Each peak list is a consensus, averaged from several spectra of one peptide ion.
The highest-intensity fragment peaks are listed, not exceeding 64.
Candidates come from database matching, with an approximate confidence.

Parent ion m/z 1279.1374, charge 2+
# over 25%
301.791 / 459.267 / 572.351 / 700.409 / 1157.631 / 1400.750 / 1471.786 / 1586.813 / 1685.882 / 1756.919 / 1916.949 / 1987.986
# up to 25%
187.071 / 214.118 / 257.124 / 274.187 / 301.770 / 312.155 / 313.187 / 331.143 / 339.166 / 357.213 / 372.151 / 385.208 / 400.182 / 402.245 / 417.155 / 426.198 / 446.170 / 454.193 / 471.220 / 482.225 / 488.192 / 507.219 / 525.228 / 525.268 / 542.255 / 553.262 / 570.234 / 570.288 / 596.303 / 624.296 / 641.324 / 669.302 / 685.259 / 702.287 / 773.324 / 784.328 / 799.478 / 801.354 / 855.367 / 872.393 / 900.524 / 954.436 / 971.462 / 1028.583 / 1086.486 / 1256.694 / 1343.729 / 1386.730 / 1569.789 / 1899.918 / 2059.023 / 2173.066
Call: GEVVNAAC[+57.0215]AVDAGSVD[+14.0157]QTVQLGQVR
Confidence: 0.99
Not ruled out: none in contention
PTMs: carbamidomethylation on C8 and methylation on D16
Molecular formula: C105H177N33O39S
Share of listed intensity explained: 85%
Bonds covered: 21 of 24
Protein match: Type-1 fimbrial protein, A chain (fimA, P04128)
Organism: Escherichia coli
Order taken from the database: G1-E2, V24-R25
Annotated peaks: 187.071 [b(2)], 214.118 [internal VN], 257.124 [internal NAA], 274.187 [y(2)], 313.187 [internal VVN], 331.143 [internal C[+57.0215]AV], 357.213 [a(4)], 385.208 [b(4)], 402.245 [y(3)], 417.155 [internal NAAC[+57.0215]], 446.170 [internal C[+57.0215]AVD], 459.267 [y(4)], 482.225 [b(5)-NH3], 553.262 [b(6)-NH3], 570.288 [b(6)], 572.351 [y(5)], 624.296 [b(7)-NH3], 641.324 [b(7)], 700.409 [y(6)], 784.328 [b(8)-NH3], 799.478 [y(7)], 801.354 [b(8)], 855.367 [b(9)-NH3], 872.393 [b(9)], 900.524 [y(8)], 954.436 [b(10)-NH3], 971.462 [b(10)], 1028.583 [y(9)], 1086.486 [b(11)], 1157.631 [y(10)], 1256.694 [y(11)], 1343.729 [y(12)], 1400.750 [y(13)], 1471.786 [y(14)], 1569.789 [y(15)-NH3], 1586.813 [y(15)], 1685.882 [y(16)], 1756.919 [y(17)], 1899.918 [y(18)-NH3], 1916.949 [y(18)], 1987.986 [y(19)], 2059.023 [y(20)], 2173.066 [y(21)]

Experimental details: Organism: Escherichia coli. Fragmentation: HCD.